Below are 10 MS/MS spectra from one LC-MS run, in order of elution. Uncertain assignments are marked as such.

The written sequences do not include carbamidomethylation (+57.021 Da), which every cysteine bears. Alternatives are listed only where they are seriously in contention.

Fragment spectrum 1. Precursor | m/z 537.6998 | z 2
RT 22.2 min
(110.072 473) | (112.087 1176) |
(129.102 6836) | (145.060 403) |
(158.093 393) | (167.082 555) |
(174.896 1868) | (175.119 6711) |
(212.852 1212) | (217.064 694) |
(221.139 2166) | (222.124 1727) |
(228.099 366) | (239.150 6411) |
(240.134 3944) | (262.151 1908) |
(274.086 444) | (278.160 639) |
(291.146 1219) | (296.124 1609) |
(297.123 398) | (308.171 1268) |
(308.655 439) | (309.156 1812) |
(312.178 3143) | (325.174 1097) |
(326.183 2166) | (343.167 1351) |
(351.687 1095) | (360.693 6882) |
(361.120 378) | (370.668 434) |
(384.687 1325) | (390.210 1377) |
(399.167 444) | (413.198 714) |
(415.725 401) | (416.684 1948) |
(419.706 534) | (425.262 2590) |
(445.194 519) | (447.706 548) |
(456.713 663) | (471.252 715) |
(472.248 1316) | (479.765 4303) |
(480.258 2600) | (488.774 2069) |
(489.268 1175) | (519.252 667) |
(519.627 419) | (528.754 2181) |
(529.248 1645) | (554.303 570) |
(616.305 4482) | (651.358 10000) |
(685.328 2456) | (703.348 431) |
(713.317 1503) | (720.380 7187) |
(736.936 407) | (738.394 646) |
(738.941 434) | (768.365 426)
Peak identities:
- 175.119: y1 +R
- 262.151: y2 +S
- 390.210: y3 +Q
- 519.252: y4 +E
- 616.305: y5 +P
- 308.655: y5 2+
- 145.060: b2 +SG
- 158.093: y1-NH3
- 685.328: y6-H3PO4
- 343.167: y6-H3PO4 2+
- 416.684: y7-H3PO4 2+
- 445.194: y8-H3PO4 2+
- 228.099: b3-CH4SO
- 274.086: b3-H2O
- 361.120: b4-H3PO4
- 112.087: imm. R-NH3
Best candidate: SGM(ox)S(ph)PEQSR (0.99)
Molecular formula: C37H64N13O20PS
Mass error: +0.1 ppm
Bonds covered: 6 of 8

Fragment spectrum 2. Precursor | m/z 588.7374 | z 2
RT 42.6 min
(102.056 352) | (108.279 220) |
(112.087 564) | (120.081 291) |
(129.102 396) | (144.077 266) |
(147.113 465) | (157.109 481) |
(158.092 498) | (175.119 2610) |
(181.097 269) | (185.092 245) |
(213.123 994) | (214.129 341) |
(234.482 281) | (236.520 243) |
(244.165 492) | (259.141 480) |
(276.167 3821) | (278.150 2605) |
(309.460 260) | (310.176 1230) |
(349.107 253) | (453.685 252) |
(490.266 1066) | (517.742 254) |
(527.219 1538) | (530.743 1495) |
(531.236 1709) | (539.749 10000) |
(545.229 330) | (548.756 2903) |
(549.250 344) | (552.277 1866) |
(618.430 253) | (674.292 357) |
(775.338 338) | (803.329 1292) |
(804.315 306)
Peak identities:
- 175.119: y1 +R
- 276.167: y2 +T
- 552.277: y4 +FE
- 214.129: b2 +RG
- 157.109: y1-H2O
- 158.092: y1-NH3
- 259.141: y2-NH3
- 527.219: b5-H3PO4
- 674.292: b6-H3PO4
- 803.329: b7-H3PO4
- 539.749: precursor-H3PO4 2+
- 102.056: imm. E
- 112.087: imm. R-NH3
- 120.081: imm. F
Best candidate: RGS(ph)EDFETR (0.99)
Molecular formula: C44H70N15O21P
Mass error: -0.5 ppm
Bonds covered: 4 of 8

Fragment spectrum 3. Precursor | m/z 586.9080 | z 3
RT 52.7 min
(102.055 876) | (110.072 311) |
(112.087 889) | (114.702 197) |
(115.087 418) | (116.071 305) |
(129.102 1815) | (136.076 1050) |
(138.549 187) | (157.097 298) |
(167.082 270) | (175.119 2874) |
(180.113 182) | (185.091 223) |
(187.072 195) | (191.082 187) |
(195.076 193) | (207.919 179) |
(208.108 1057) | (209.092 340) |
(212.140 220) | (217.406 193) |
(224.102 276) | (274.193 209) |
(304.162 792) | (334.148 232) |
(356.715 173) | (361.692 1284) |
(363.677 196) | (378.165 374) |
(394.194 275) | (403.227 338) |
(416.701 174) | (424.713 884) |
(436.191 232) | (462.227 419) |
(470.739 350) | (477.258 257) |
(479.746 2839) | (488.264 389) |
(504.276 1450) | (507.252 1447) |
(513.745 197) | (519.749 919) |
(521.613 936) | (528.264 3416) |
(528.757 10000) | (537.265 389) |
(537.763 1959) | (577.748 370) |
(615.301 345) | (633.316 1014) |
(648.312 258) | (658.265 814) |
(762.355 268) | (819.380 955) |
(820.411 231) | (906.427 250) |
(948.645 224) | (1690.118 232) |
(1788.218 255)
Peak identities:
- 175.119: y1 +R
- 304.162: y2 +E
- 403.227: y3 +V
- 504.276: y4 +T
- 633.316: y5 +E
- 762.355: y6 +E
- 819.380: y7 +G
- 906.427: y8 +S
- 615.301: y5-H2O
- 212.140: b2-H2O
- 658.265: b6-H3PO4
- 378.165: b7-H3PO4 2+
- 102.055: imm. E
- 112.087: imm. R-NH3
Best candidate: TKDDS(ph)EPSGEETVER (0.75); or T(ph)KDDSEPSGEETVER (0.20)

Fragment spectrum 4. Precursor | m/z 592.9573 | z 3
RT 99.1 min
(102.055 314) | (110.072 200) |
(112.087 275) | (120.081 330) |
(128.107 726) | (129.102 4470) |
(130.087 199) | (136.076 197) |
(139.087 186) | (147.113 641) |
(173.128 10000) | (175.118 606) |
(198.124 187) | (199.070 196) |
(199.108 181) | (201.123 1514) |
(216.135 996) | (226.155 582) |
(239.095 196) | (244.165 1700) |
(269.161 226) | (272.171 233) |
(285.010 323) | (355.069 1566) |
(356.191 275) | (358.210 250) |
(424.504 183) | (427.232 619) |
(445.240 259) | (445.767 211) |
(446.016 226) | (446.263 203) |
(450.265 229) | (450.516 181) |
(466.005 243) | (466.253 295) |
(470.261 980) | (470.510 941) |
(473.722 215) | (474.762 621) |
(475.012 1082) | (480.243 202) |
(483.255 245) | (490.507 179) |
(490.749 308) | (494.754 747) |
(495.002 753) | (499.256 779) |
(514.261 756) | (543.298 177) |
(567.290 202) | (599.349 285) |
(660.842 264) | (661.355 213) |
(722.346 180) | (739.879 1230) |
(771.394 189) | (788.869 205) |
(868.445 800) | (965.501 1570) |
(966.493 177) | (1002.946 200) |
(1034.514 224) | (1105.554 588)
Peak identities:
- 147.113: y1 +K
- 244.165: y2 +P
- 358.210: y3 +N
- 599.349: y5 +LQ
- 771.394: y7 +GD
- 868.445: y8 +P
- 965.501: y9 +P
- 483.255: y9 2+
- 788.869: y15 2+
- 201.123: b2 +SI
- 129.102: y1-H2O
- 130.087: y1-NH3
- 226.155: y2-H2O
- 1105.554: y11-H3PO4
- 660.842: y13-H3PO4 2+
- 739.879: y15-H3PO4 2+
- 173.128: a2
- 198.124: internal-SK-H2O
- 216.135: internal-SK
- 356.191: internal-LQN
- 480.243: internal-PPGDL
Best candidate: SISASKAS(ph)PPGDLQNPK (0.98)
Molecular formula: C72H122N21O29P
Mass error: +2.6 ppm
Bonds covered: 8 of 16

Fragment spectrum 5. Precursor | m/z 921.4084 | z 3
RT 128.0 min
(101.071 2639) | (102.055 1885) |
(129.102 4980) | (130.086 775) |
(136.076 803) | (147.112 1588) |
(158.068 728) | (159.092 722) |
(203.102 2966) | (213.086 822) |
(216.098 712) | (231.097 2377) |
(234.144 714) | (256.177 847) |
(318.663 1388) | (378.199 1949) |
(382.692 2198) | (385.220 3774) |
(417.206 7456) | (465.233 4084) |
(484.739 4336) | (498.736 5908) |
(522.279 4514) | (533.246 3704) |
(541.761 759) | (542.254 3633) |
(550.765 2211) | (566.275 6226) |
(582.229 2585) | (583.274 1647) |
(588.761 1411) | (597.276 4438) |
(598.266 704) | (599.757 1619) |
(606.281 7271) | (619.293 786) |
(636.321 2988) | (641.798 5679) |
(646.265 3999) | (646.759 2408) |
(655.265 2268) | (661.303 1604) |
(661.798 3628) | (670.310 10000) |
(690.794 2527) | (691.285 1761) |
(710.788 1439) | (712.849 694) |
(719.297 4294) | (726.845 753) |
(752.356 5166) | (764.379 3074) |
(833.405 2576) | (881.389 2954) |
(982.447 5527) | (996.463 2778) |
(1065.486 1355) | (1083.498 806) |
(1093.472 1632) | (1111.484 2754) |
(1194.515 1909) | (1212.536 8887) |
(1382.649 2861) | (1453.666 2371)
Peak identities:
- 147.112: y1 +K
- 234.144: y2 +S
- 378.199: y4 +GS
- 465.233: y5 +S
- 566.275: y6 +T
- 752.356: y7 +W
- 881.389: y8 +E
- 982.447: y9 +T
- 1111.484: y10 +E
- 1212.536: y11 +T
- 1382.649: y13 +GI
- 1453.666: y14 +A
- 256.177: b2 +RV
- 385.220: b3 +E
- 522.279: b4 +H
- 636.321: b5 +N
- 318.663: b5 2+
- 764.379: b6 +Q
- 382.692: b6 2+
- 655.265: b10 2+
- 690.794: b11 2+ +A
- 719.297: b12 2+ +G
- 129.102: y1-H2O
- 130.086: y1-NH3
- 1093.472: y10-H2O
- 1194.515: y11-H2O
- 598.266: y11-NH3 2+
- 619.293: b5-NH3
- 833.405: b7-H3PO4
- 417.206: b7-H3PO4 2+
- 996.463: b8-H3PO4
- 498.736: b8-H3PO4 2+
- 1083.498: b9-H3PO4
- 542.254: b9-H3PO4 2+
- 582.229: b9-H2O 2+
- 606.281: b10-H3PO4 2+
- 646.265: b10-H2O 2+
- 646.759: b10-NH3 2+
- 641.798: b11-H3PO4 2+
- 670.310: b12-H3PO4 2+
- 710.788: b12-NH3 2+
- 726.845: b13-H3PO4 2+
- 203.102: internal-TE-CO
- 213.086: internal-TE-H2O
- 216.098: internal-SQ
- 231.097: internal-TE
- 101.071: imm. Q
- 102.055: imm. E
- 136.076: imm. Y
- 159.092: imm. W
Best candidate: RVEHNQS(ph)YSQAGITETEWTSGSSK (0.98)
Molecular formula: C112H173N34O46P
Mass error: +1.9 ppm
Bonds covered: 18 of 23

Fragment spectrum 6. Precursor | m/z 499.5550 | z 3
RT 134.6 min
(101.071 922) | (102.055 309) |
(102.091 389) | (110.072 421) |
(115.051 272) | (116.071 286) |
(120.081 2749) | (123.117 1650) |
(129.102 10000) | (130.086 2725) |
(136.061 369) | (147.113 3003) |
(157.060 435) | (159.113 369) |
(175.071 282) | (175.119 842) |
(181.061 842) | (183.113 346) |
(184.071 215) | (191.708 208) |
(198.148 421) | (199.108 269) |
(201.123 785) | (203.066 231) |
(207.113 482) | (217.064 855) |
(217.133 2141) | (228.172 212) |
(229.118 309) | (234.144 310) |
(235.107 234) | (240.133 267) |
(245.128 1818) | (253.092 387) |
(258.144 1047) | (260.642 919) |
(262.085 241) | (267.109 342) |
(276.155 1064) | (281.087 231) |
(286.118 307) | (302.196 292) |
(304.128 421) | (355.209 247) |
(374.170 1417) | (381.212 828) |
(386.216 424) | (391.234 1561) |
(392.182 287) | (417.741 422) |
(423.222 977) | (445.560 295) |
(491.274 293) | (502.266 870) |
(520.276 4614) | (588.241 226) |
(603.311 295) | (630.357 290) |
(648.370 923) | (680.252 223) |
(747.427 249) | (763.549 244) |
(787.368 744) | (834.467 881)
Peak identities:
- 147.113: y1 +K
- 276.155: y2 +E
- 423.222: y3 +F
- 520.276: y4 +P
- 260.642: y4 2+
- 648.370: y5 +K
- 834.467: y7 +SV
- 417.741: y7 2+
- 491.274: y8 2+ +F
- 262.085: b2 +M(ox)N
- 129.102: y1-H2O
- 130.086: y1-NH3
- 258.144: y2-H2O
- 502.266: y4-H2O
- 630.357: y5-H2O
- 374.170: internal-PFE
- 102.055: imm. E
- 120.081: imm. F
Best candidate: M(ox)NS(ph)SFSVKPFEK (0.60); or M(ox)NSS(ph)FSVKPFEK (0.40)

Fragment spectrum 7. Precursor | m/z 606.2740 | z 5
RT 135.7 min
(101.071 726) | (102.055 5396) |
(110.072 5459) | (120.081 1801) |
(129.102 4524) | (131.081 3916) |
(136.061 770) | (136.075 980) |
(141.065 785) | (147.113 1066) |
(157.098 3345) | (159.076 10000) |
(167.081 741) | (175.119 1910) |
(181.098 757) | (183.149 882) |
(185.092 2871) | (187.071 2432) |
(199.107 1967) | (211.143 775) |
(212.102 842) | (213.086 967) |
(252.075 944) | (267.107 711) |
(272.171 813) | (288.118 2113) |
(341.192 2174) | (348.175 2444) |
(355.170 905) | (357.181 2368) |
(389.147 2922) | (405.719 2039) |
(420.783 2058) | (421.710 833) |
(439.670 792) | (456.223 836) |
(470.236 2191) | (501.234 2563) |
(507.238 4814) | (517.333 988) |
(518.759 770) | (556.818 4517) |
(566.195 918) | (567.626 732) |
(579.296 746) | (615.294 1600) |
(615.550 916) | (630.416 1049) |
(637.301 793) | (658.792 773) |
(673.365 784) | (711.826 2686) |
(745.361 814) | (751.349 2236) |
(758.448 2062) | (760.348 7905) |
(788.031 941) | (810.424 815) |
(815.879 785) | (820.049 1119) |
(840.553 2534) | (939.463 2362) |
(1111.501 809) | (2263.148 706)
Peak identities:
- 147.113: y1 +K
- 341.192: y3 +HG
- 456.223: y4 +D
- 357.181: y6 2+ +EK
- 159.076: b2 +TG
- 288.118: b3 +E
- 129.102: y1-H2O
- 348.175: y6-H2O 2+
- 1111.501: y10-H3PO4
- 711.826: y13-H3PO4 2+
- 760.348: y14-H3PO4 2+
- 141.065: b2-H2O
- 507.238: b10-H2O 2+
- 745.361: b14-H2O 2+
- 131.081: a2
- 673.365: internal-PPHDIL
- 102.055: imm. E
- 110.072: imm. H
Best candidate: TGEPSPPHDILHEPPDVVS(ph)DDEKDHGK (0.85); or something else (0.15)
Molecular formula: C126H192N35O50P
Mass error: +1.4 ppm
Bonds covered: 6 of 26

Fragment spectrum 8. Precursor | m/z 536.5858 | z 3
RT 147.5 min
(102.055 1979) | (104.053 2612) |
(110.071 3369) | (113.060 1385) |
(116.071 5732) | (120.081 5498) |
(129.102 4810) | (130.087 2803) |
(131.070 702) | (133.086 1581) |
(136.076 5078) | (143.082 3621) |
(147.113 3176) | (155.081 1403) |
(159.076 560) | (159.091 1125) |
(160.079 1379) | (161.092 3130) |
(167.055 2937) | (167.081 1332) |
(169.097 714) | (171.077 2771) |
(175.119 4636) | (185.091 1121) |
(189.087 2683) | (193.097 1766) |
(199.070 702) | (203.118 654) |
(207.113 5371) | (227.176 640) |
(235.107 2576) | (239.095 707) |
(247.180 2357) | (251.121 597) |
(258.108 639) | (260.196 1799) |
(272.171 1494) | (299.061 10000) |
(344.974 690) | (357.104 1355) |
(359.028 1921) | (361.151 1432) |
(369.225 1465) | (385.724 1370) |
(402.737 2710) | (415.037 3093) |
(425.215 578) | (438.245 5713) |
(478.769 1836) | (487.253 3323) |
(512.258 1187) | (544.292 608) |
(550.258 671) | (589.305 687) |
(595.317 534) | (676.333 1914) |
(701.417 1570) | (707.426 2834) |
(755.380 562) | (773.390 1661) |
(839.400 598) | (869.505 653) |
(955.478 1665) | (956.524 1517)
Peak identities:
- 147.113: y1 +K
- 260.196: y2 +I
- 701.417: y6
- 189.087: b2 +ST
- 129.102: y1-H2O
- 130.087: y1-NH3
- 385.724: y7-H2O 2+
- 869.505: y8-H2O
- 956.524: y9-H2O
- 478.769: y9-H2O 2+
- 544.292: y10-H2O 2+
- 171.077: b2-H2O
- 258.108: b3-H3PO4
- 161.092: a2
- 102.055: imm. E
- 104.053: imm. M
- 120.081: imm. F
Best candidate: STS(ph)FMSVSPSKEIK (0.20); or LSGSDLGGHSS(ph)LLER (0.20); or LS(ph)GSDLGGHSSLLER (0.15); or LSGSDLGGHS(ph)SLLER (0.10); or something else (0.35)

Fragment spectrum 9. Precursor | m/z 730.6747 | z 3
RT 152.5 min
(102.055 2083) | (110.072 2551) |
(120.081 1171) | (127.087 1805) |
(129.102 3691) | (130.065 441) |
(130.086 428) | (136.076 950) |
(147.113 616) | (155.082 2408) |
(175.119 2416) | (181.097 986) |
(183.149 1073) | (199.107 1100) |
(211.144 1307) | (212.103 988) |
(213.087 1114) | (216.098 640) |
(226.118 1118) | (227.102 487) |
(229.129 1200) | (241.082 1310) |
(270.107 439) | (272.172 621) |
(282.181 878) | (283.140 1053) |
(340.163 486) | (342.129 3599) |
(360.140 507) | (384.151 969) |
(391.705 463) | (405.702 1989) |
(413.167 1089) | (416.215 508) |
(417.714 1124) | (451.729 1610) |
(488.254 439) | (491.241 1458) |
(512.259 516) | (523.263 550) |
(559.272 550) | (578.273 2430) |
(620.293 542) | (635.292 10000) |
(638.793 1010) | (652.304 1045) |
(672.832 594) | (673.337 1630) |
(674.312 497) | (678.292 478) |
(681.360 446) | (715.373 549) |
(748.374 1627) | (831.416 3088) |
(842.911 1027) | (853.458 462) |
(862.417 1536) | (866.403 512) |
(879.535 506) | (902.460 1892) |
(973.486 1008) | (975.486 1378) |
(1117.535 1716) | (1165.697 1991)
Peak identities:
- 175.119: y1 +R
- 491.241: y5
- 578.273: y6 +S
- 635.292: y7 +G
- 748.374: y8 +L
- 155.082: b2 +GP
- 212.103: b3 +G
- 340.163: b4 +Q
- 678.292: b8
- 862.417: b10 +LA
- 975.486: b11 +I
- 488.254: b11 2+
- 229.129: y2-NH3
- 831.416: y9-H3PO4
- 416.215: y9-H3PO4 2+
- 902.460: y10-H3PO4
- 451.729: y10-H3PO4 2+
- 973.486: y11-H3PO4
- 1117.535: y13-H3PO4
- 559.272: y13-H3PO4 2+
- 672.832: b16-H3PO4 2+
- 127.087: a2
- 216.098: internal-GSA
- 283.140: internal-PGQ
- 110.072: imm. H
Best candidate: GPGQGSGHLAIGSAAT(ph)LGSGGMAR (0.99)
Molecular formula: C86H145N30O33PS
Mass error: -1.2 ppm
Bonds covered: 11 of 23

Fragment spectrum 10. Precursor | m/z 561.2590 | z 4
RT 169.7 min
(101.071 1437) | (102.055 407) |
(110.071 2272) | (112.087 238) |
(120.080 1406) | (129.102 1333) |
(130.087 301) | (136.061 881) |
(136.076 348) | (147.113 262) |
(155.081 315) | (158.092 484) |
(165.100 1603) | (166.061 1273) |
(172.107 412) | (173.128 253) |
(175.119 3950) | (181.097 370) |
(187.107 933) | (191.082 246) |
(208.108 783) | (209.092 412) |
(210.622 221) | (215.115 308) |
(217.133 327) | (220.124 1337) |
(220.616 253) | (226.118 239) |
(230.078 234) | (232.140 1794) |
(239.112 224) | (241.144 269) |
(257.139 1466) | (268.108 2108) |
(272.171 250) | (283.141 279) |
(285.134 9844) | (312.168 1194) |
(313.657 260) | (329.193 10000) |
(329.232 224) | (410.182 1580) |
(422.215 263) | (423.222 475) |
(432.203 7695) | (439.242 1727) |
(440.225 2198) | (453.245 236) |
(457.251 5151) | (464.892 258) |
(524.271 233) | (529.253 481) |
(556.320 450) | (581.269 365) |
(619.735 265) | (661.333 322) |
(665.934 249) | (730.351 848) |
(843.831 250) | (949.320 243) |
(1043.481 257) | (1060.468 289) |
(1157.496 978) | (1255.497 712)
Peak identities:
- 175.119: y1 +R
- 232.140: y2 +G
- 329.193: y3 +P
- 165.100: y3 2+
- 457.251: y4 +Q
- 556.320: y5 +V
- 285.134: b2 +FH
- 432.203: b3 +F
- 529.253: b4 +P
- 313.657: b5 2+ +P
- 158.092: y1-NH3
- 215.115: y2-NH3
- 312.168: y3-NH3
- 439.242: y4-H2O
- 440.225: y4-NH3
- 220.616: y4-NH3 2+
- 257.139: a2
- 155.081: internal-PG
- 226.118: internal-QP
- 230.078: internal-ND
- 239.112: internal-TH
- 283.141: internal-QPG
- 423.222: internal-PPLD
- 524.271: internal-PPLDT
- 661.333: internal-PPLDTH
- 101.071: imm. Q
- 110.071: imm. H
- 112.087: imm. R-NH3
- 120.080: imm. F
Best candidate: FHFPPLDTHS(ph)PTNDVQPGR (0.80); or FHFPPLDT(ph)HSPTNDVQPGR (0.10); or FHFPPLDTHSPT(ph)NDVQPGR (0.05)

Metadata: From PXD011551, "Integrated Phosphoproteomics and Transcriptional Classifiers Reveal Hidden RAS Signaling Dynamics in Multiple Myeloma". Sampled organism(s): Homo sapiens. The sample: health: multiple myeloma; strain: AMO-1; extract: phosphopeptide enrichment (Fe3+-IMAC). The digestion used trypsin. The instrument was Q Exactive Plus, and the fragmentation method was HCD.